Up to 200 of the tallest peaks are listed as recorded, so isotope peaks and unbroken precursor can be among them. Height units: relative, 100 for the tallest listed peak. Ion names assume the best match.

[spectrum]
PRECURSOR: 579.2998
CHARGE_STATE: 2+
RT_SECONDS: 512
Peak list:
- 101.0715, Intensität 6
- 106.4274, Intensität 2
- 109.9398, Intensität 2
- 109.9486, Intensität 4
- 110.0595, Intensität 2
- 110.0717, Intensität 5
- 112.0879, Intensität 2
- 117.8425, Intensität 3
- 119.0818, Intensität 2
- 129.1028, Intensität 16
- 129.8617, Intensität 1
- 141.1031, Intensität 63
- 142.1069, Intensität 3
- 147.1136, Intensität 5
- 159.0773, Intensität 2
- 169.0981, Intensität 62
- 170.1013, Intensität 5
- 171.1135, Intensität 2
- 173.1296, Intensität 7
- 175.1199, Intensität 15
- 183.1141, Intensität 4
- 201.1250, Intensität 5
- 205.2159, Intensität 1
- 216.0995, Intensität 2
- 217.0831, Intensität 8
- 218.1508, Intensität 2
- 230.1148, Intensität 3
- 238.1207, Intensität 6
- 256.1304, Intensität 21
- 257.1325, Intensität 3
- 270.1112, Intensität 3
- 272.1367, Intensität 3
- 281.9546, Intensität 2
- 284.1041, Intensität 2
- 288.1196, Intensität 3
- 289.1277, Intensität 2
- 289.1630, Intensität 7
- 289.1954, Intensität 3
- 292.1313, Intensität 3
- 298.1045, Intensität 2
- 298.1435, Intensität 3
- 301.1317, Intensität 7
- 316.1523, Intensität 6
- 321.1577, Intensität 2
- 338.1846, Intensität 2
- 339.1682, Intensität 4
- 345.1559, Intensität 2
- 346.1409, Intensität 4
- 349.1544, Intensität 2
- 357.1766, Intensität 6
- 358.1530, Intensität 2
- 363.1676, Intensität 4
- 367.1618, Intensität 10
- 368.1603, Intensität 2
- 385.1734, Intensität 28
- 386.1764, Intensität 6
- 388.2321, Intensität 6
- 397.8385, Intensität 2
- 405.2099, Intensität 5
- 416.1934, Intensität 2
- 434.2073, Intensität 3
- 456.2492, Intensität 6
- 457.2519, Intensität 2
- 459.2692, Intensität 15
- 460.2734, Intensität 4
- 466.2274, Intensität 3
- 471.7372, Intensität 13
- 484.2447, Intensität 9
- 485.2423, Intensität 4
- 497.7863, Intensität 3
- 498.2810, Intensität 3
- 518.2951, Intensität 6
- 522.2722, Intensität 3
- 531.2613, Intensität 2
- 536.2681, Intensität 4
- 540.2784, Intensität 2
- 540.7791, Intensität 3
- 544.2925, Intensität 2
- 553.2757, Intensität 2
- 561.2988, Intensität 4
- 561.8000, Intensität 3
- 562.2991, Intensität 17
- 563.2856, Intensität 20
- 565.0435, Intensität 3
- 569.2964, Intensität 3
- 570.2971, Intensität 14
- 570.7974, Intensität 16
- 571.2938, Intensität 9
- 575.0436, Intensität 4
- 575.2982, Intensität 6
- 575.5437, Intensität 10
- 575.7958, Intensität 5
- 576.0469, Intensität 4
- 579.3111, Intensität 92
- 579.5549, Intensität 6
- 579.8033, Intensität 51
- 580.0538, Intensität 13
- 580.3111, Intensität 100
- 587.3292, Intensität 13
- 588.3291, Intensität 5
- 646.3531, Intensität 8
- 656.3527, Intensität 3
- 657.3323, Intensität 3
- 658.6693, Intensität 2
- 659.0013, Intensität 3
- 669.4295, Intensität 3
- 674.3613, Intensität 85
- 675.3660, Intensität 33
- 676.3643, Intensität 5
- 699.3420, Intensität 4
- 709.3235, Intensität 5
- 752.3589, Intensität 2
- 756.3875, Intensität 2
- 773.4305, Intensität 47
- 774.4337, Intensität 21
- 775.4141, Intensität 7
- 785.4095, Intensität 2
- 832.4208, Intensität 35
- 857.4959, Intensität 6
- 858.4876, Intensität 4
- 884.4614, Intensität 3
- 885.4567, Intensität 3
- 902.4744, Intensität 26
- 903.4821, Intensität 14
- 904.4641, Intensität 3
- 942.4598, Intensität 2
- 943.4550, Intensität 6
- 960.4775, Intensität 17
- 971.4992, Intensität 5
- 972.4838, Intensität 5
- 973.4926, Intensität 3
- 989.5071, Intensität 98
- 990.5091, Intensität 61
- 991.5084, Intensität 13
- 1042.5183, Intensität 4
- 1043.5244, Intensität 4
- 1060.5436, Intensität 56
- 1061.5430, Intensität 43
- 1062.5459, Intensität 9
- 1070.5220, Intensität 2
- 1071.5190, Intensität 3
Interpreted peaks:
175.1199  y1 +R
289.1630  y2 +N
388.2321  y3 +V
459.2692  y4 +A
587.3292  y5 +Q
674.3613  y6 +S
773.4305  y7 +V
902.4744  y8 +E
989.5071  y9 +S
1060.5436  y10 +A
169.0981  b2 +PA
256.1304  b3 +S
385.1734  b4 +E
484.2447  b5 +V
272.1367  y2-NH3
656.3527  y6-H2O
657.3323  y6-NH3
884.4614  y8-H2O
971.4992  y9-H2O
972.4838  y9-NH3
1043.5244  y10-NH3
238.1207  b3-H2O
367.1618  b4-H2O
466.2274  b5-H2O
752.3589  b8-H2O
141.1031  a2
357.1766  a4
456.2492  a5
570.2971  precursor-H2O++
159.0773  AS internal
171.1135  AV internal
216.0995  SQ internal
217.0831  SE internal
270.1112  ASE-H2O internal
288.1196  ASE internal
298.1435  SEV-H2O internal
316.1523  SEV internal
101.0715  imm. Q
112.0879  imm. R-NH3
142.1069  a2 isotope
170.1013  b2 isotope
257.1325  b3 isotope
386.1764  b4 isotope
457.2519  a5 isotope
460.2734  y4 isotope
570.7974  precursor-H2O++ isotope
571.2938  precursor-H2O++ 2nd isotope
588.3291  y5 isotope
675.3660  y6 isotope
676.3643  y6 2nd isotope
774.4337  y7 isotope
885.4567  y8-H2O isotope
903.4821  y8 isotope
973.4926  y9-NH3 isotope
990.5091  y9 isotope
991.5084  y9 2nd isotope
1061.5430  y10 isotope
1062.5459  y10 2nd isotope
ID: PASEVSQAVNR (99%)
Modified residues: none
Elemental formula: C47H80N16O18
Calculated monoisotopic mass: 1156.5836 Da
Mass error: +1.2 ppm
Bonds covered: 10 of 10
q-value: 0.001
Organism: Acididesulfobacillus acetoxydans
Observed mass: 1156.585 Da
Termini: one end was not made by the enzyme

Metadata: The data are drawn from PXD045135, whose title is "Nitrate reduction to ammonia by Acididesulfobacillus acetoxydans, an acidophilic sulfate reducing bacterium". The sample material stems from Acididesulfobacillus acetoxydans. Sample details: strain: DSM 29876; material: cells; medium: anoxic basal medium with glycerol and yeast extract; time: mid-exponential phase; treatment: nitrate as electron acceptor (20 mM nitrate). Digestion protease: trypsin. Note that the data were acquired on Orbitrap Exploris 480 with HCD fragmentation.